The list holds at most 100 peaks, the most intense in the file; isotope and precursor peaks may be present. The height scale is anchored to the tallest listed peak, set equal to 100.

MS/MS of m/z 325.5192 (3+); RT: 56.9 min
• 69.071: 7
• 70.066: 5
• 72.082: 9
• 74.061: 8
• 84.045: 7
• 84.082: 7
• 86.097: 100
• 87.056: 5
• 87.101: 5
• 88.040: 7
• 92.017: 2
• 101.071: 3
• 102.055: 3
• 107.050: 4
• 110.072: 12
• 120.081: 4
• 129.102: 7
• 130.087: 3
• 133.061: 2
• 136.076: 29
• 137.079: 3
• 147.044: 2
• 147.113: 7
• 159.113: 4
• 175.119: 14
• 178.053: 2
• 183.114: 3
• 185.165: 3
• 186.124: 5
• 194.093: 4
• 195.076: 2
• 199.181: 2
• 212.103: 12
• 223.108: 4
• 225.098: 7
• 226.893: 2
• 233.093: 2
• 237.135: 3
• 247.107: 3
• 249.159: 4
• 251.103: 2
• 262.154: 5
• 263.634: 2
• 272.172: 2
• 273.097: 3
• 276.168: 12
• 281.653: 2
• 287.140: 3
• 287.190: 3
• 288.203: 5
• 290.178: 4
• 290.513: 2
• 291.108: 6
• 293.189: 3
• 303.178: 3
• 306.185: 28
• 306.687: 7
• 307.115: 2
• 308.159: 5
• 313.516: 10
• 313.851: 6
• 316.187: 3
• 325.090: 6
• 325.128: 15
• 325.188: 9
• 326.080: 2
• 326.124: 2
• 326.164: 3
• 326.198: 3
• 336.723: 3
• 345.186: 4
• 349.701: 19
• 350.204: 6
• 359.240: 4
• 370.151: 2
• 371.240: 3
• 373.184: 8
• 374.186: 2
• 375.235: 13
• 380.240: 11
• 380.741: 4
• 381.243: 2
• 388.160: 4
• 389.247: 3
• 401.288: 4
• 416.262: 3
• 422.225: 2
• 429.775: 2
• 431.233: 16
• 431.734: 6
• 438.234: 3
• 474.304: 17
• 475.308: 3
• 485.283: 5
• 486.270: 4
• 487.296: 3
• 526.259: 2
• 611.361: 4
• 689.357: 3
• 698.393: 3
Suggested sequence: IYSHVISR
Chance of being right: 99%
Next best: none found
Mods: none
Calculated mass: 973.5345 Da
Precursor error: +1.3 ppm
Bond coverage: 7 of 7
Protein: CTP synthase 2 (URA8, P38627)
Location: 93-100
Taxon: Saccharomyces cerevisiae
Neutral mass: 973.536 Da
Ions assigned:
72.082 → Imm-V
86.097 → Imm-L/I
87.101 → Imm-L/I M+1
110.072 → Imm-H
136.076 → Imm-Y
137.079 → Imm-Y M+1
175.119 → y1
223.108 → int. YS-CO
225.098 → int. SH
233.093 → int. YS-H2O
237.135 → int. HV
249.159 → a2
251.103 → int. YS
262.154 → y2
306.185 → y5++
306.687 → y5++ M+1
349.701 → y6++
350.204 → y6++ M+1
370.151 → int. YSH-H2O
375.235 → y3
388.160 → int. YSH
422.225 → y7-H2O++
431.233 → y7++
431.734 → y7++ M+1
474.304 → y4
475.308 → y4 M+1
611.361 → y5
698.393 → y6

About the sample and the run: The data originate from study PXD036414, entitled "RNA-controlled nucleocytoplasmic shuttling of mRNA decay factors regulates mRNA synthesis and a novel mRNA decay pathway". The sample comes from Saccharomyces cerevisiae. The sample: treatment: anti-FLAG pull-down (bait Xrn1-FLAG); extract: SDS-PAGE in-gel tryptic digest. Cleaved with trypsin. Acquisition details: instrument Q Exactive, fragmentation HCD.